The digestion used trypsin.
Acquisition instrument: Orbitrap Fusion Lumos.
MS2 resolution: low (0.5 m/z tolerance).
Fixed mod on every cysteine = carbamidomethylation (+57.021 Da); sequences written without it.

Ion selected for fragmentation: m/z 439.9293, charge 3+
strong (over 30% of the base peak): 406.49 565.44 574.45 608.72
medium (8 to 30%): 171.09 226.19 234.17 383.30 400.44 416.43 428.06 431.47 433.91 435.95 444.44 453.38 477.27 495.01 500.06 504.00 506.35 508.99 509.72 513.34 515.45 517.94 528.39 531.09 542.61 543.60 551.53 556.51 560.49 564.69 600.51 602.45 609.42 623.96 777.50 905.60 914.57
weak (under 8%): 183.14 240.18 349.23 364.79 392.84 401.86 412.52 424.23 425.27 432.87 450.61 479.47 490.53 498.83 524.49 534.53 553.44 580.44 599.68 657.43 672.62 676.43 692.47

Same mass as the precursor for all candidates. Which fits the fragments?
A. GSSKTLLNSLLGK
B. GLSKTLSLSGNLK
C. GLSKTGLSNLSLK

B
Matched fragment ions of the b and y series: 4 for A, 9 for B and 5 for C.

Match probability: 95%
Peak labels: 171.09 is b2, 240.18 is b3-H2O, 416.43 is y8++, 431.47 is y4, 444.44 is b9++, 531.09 is y10++, 565.44 is y11-H2O++, 574.45 is y11++, 600.51 is b6